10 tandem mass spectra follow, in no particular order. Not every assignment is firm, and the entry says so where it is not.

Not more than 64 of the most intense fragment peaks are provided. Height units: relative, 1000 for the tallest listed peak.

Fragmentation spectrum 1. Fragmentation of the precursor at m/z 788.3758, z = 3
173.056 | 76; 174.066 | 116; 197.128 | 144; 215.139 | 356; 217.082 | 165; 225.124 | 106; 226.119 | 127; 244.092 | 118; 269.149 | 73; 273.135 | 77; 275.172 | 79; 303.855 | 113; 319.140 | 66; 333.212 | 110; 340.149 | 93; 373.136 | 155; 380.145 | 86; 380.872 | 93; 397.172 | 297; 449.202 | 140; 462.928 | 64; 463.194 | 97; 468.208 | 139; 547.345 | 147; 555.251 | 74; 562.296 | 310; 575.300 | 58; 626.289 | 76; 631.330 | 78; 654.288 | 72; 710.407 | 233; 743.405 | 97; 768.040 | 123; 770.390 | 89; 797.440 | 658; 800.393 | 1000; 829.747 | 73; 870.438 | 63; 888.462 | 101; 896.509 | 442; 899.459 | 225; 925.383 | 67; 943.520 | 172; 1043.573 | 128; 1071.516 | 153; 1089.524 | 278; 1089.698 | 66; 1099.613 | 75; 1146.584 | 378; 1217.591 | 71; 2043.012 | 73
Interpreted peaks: 333.212 -> y3 +SVK, 547.345 -> y5 +TL, 710.407 -> y6 +Y, 797.440 -> y7 +S, 896.509 -> y8 +V, 1043.573 -> y9 +F, 217.082 -> b2 +TD, 380.145 -> b3 +Y, 215.139 -> y4-NH3^2, 463.194 -> int SNNF, 555.251 -> int PQSQN, 626.289 -> int PQSQNA
Candidates:
#1 TDYPQSQNASNNFVSYTLSVK, 90%
Calculated mass: 2362.1077 Da; Share of listed intensity explained: 31%; Order not fixed by the main ion series: T1-D2, P4-N12, T17-L18, S19-K21

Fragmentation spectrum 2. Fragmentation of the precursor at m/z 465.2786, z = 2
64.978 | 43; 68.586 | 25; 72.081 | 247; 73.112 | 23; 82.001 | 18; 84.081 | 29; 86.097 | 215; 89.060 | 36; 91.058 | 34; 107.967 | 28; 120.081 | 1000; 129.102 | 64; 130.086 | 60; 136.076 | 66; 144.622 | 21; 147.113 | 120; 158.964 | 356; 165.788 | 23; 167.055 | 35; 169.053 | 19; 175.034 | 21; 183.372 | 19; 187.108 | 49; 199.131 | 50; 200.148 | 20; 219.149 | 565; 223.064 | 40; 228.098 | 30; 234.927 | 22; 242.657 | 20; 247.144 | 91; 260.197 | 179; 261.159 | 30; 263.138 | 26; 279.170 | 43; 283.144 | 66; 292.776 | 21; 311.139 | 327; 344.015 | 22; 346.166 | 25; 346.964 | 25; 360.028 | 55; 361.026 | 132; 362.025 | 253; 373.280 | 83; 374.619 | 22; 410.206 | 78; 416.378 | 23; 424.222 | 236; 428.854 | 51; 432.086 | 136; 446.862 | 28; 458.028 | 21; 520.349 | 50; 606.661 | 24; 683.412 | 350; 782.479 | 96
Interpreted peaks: 147.113 -> y1 +K, 260.197 -> y2 +I, 373.280 -> y3 +I, 520.349 -> y4 +F, 683.412 -> y5 +Y, 782.479 -> y6 +V, 247.144 -> b2 +FV, 410.206 -> b3 +Y, 129.102 -> y1-H2O, 130.086 -> y1-NH3, 219.149 -> a2, 261.159 -> int FI, 263.138 -> int VY, 283.144 -> int YF-CO, 311.139 -> int YF, 424.222 -> int YFI, 72.081 -> imm(V), 84.081 -> imm(K-NH3), 86.097 -> imm(L/I), 120.081 -> imm(F), 136.076 -> imm(Y)
Candidates:
#1 FVYFIIK, 99%
Calculated mass: 928.5422 Da; Share of listed intensity explained: 69%; Order not fixed by the main ion series: none

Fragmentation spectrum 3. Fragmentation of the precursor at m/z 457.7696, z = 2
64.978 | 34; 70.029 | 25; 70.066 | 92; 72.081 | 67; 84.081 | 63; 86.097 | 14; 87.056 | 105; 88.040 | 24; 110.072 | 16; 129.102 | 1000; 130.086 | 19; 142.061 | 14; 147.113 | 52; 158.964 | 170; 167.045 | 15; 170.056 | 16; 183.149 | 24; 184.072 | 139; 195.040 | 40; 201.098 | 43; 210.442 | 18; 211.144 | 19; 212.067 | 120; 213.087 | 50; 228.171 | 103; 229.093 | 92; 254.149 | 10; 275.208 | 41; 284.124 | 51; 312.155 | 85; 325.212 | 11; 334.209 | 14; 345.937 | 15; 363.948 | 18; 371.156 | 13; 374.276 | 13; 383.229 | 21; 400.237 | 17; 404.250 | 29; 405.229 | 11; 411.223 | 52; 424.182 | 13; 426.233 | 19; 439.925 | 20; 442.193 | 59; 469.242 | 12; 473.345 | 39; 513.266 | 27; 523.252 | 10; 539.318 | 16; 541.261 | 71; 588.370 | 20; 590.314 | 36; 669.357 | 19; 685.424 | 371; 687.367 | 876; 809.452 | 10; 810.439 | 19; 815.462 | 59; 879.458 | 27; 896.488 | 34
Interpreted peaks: 147.113 -> y1 +K, 404.250 -> y4 +SAV, 590.314 -> y6 +GE, 687.367 -> y7 +P, 815.462 -> y8 +K, 228.171 -> b2 +VK, 669.357 -> b7, 129.102 -> y1-H2O, 130.086 -> y1-NH3, 211.144 -> b2-NH3, 284.124 -> int PGE, 371.156 -> int PGES, 442.193 -> int PGESA, 541.261 -> int PGESAV, 70.066 -> imm(P), 72.081 -> imm(V), 84.081 -> imm(K-NH3)
Candidates:
#1 VKPGESAVK, 99%
Calculated mass: 913.5233 Da; Share of listed intensity explained: 58%; Order not fixed by the main ion series: G4-E5, S6-A7

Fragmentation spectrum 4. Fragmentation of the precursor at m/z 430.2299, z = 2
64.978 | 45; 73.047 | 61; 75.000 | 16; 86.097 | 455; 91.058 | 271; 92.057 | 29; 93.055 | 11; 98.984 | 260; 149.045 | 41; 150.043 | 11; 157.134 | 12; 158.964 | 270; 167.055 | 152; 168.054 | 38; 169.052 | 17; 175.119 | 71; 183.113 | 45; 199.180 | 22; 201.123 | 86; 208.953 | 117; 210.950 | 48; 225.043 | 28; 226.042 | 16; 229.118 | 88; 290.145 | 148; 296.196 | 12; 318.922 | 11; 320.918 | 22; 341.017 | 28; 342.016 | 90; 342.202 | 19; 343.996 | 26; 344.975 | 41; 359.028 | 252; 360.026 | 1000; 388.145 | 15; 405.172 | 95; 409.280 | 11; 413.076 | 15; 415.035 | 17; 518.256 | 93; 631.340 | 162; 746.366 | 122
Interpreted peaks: 175.119 -> y1 +R, 290.145 -> y2 +D, 405.172 -> y3 +D, 518.256 -> y4 +I, 631.340 -> y5 +L, 746.366 -> y6 +D, 229.118 -> b2 +LD, 342.202 -> b3 +L, 388.145 -> y3-NH3, 201.123 -> a2, 86.097 -> imm(L/I)
Candidates:
#1 LDLIDDR, 99%
Calculated mass: 858.4447 Da; Share of listed intensity explained: 31%; Order not fixed by the main ion series: none

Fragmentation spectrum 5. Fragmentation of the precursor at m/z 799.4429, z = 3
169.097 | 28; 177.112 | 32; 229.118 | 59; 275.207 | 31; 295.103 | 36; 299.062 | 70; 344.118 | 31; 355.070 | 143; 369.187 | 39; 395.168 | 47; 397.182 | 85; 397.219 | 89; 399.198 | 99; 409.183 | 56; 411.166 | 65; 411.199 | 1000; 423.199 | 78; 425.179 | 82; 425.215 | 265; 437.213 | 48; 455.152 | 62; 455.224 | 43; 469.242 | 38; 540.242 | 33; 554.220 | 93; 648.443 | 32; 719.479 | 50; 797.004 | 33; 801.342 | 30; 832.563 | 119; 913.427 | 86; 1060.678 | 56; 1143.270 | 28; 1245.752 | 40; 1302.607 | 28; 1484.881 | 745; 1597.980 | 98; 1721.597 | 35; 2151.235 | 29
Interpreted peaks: 275.207 -> y2 +KK, 648.443 -> y5 +LFL, 719.479 -> y6 +A, 832.563 -> y7 +L, 1060.678 -> y9 +DI, 1245.752 -> y11 +NA, 1484.881 -> y14 +PAA, 455.152 -> b5-NH3, 554.220 -> b6-NH3, 425.215 -> int PAANA, 540.242 -> int PAANAD
Candidates:
#1 ENGGNVEVIPAANADILALFLKK, 90%
Calculated mass: 2395.3111 Da; Share of listed intensity explained: 38%; Order not fixed by the main ion series: E1-I9, P10-A12, N13-A14, D15-I16, L19-L21

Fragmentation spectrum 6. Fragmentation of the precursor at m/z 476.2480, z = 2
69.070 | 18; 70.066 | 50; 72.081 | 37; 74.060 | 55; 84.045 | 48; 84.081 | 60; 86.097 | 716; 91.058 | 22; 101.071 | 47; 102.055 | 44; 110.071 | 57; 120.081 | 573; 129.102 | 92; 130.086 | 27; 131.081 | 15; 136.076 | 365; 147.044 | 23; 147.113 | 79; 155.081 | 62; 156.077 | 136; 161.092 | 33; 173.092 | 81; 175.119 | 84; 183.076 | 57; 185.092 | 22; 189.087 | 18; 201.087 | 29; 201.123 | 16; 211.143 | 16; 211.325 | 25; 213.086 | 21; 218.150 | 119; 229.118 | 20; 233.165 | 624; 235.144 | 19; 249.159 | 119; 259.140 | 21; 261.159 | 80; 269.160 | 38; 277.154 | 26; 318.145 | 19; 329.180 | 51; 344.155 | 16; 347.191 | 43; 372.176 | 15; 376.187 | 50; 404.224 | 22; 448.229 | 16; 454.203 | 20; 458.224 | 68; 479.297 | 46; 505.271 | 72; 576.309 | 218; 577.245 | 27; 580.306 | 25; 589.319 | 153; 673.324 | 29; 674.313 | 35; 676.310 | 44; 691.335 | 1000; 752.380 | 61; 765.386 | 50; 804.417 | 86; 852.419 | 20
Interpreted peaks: 175.119 -> y1 +R, 404.224 -> y3 +QT, 505.271 -> y4 +T, 576.309 -> y5 +A, 691.335 -> y6 +D, 804.417 -> y7 +I, 261.159 -> b2 +FI, 376.187 -> b3 +D, 259.140 -> y2-NH3, 673.324 -> y6-H2O, 674.313 -> y6-NH3, 233.165 -> a2, 155.081 -> int AT-H2O, 173.092 -> int AT, 201.123 -> int ID-CO, 229.118 -> int ID, 74.060 -> imm(T), 84.045 -> imm(Q-NH3), 86.097 -> imm(L/I), 101.071 -> imm(Q), 120.081 -> imm(F)
Candidates:
#1 FIDATQTR, 99%
Calculated mass: 950.4821 Da; Share of listed intensity explained: 64%; Order not fixed by the main ion series: Q6-T7

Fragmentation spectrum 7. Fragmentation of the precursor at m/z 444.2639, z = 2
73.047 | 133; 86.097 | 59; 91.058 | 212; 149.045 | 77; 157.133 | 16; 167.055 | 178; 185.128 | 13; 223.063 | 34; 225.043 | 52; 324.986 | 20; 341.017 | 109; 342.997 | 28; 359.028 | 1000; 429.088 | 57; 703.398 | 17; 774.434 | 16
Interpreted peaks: 703.398 -> y7, 774.434 -> y8 +A, 185.128 -> b2 +IA, 157.133 -> a2, 86.097 -> imm(L/I)
Candidates:
#1 IAADVASIK, 90%
Calculated mass: 886.5124 Da; Share of listed intensity explained: 6%; Order not fixed by the main ion series: A3-K9

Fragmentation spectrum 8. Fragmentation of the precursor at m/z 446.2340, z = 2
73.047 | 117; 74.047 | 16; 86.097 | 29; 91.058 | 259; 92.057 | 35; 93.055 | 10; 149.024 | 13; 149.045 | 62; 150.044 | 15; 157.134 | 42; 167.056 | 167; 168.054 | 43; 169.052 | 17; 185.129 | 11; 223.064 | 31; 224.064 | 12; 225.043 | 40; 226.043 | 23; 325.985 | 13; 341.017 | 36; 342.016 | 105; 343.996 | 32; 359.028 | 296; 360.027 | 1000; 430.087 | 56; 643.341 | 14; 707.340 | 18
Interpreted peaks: 707.340 -> y6, 185.129 -> b2 +AL, 643.341 -> y6-CH4SO, 157.134 -> a2, 86.097 -> imm(L/I)
Candidates:
#1 ALM[Oxidation]DLANK, 60%

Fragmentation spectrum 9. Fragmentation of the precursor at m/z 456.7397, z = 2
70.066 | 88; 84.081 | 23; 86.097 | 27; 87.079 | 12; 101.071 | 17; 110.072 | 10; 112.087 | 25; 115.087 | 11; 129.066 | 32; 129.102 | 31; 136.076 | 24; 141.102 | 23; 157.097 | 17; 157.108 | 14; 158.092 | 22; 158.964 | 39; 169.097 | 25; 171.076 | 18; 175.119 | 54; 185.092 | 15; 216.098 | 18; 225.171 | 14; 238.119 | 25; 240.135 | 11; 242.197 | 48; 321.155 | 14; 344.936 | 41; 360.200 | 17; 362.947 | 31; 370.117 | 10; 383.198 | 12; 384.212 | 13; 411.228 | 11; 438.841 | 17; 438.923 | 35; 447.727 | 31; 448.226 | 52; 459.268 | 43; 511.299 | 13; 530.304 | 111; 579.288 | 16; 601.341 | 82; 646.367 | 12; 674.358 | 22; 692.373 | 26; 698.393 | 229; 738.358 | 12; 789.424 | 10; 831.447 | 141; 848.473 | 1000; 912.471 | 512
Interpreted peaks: 175.119 -> y1 +R, 738.358 -> b6, 157.108 -> y1-H2O, 158.092 -> y1-NH3, 321.155 -> y2-NH3, 579.288 -> y5-CH4SO, 692.373 -> y6-CH4SO, 511.299 -> b5-CH4SO, 674.358 -> b6-CH4SO, 242.197 -> a2, 447.727 -> precursor-H2O^2, 448.226 -> precursor-NH3^2, 912.471 -> precursor, 86.097 -> imm(L/I), 112.087 -> imm(R-NH3), 136.076 -> imm(Y)
Candidates:
#1 RIM[Oxidation]ASYR, 60%

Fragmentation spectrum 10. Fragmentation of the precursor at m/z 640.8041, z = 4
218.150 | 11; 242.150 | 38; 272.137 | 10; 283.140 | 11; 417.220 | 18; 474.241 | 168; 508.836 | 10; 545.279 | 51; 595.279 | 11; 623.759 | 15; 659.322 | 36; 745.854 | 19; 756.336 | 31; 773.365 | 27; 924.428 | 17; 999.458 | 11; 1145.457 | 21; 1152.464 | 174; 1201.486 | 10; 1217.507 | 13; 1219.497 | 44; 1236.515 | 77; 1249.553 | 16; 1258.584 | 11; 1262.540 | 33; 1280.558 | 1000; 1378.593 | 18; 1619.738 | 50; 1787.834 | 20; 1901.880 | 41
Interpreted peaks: 417.220 -> y3 +QNR, 474.241 -> y4 +G, 545.279 -> y5 +A, 659.322 -> y6 +N, 773.365 -> y7 +N, 242.150 -> b2 +LQ, 745.854 -> b12^2, 1619.738 -> b13 +E, 1787.834 -> b15 +PA, 1901.880 -> b16 +N, 272.137 -> y2-NH3, 756.336 -> y7-NH3, 924.428 -> y9-NH3, 999.458 -> b17-H2O^2, 283.140 -> int PAN
Candidates:
#1 LQEEIDKKFDEDEPANNAGQNR, 90%
Calculated mass: 2559.1837 Da; Share of listed intensity explained: 27%; Order not fixed by the main ion series: L1-Q2, E3-D12, P14-A15, Q20-R22

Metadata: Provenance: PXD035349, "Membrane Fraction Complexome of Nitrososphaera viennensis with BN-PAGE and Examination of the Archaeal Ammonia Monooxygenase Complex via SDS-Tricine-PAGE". The sample derives from Nitrososphaera viennensis EN76. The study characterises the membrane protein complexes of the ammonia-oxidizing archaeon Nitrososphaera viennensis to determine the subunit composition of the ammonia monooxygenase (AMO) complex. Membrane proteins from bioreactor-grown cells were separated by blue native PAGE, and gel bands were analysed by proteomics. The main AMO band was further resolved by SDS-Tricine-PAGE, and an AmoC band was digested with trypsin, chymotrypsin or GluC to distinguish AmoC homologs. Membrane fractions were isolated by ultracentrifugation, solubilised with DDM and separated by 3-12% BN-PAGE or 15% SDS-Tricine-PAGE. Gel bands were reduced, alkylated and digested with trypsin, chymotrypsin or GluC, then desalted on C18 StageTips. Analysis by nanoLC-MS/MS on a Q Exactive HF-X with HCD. The proteins were cleaved with trypsin. These are deconvoluted peaks, so an ion of higher charge, the precursor included, can appear at its 1+ m/z.